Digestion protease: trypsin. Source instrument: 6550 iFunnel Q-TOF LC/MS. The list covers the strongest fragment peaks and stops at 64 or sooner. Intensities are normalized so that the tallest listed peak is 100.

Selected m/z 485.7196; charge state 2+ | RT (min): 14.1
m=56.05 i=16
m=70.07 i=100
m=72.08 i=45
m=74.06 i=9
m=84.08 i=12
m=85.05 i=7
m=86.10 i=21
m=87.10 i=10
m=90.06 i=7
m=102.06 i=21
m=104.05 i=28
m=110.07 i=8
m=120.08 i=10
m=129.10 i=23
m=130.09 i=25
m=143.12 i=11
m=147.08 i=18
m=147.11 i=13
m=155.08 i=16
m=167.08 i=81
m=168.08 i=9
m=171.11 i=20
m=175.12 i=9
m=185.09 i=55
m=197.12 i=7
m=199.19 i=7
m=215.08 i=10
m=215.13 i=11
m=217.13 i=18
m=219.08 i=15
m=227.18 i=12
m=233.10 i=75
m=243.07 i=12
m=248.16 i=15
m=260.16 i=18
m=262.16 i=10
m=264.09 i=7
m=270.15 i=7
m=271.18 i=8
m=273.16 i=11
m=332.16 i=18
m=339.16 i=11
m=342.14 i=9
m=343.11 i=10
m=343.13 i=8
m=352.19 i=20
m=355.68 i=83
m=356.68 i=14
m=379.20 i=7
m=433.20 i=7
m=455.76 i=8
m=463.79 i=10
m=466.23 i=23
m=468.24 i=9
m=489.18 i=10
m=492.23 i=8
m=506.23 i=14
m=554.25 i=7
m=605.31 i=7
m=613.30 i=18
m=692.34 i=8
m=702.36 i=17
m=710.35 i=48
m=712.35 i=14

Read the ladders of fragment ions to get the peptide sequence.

The precursor sits at m/z 485.7196 with charge 2+, so the neutral mass is 969.425 Da.

y series (read from the C-terminus; start 19.018, water plus a proton):
y1 147.11: +128.09 = K
y2 248.16: +101.05 = T
y3 379.20: +131.04 = M
y4 466.23: +87.03 = S
y5 613.30: +147.07 = F
y6 710.35: +97.05 = P
Remaining mass between the last y ion and MH+: 260.08 = a gap that may be E + M (this step gives no order)

Sequence with mass gaps: [gap 260.08]PFSMTK.

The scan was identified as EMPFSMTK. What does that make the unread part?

EM accounts for the 260.08 gap (calc. 260.083).
The whole peptide comes to 969.430 Da, against 969.425 measured.

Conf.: 0.90
Identified fragments: 70.07 is Imm-P, 74.06 is Imm-T, 84.08 is Imm-K-NH3, 102.06 is a1, 104.05 is Imm-M, 120.08 is Imm-F, 129.10 is y1-H2O, 130.09 is y1-NH3, 147.11 is y1, 233.10 is a2, 248.16 is y2, 332.16 is int. PFS, 355.68 is y6++, 379.20 is y3, 466.23 is y4, 613.30 is y5, 692.34 is y6-H2O, 710.35 is y6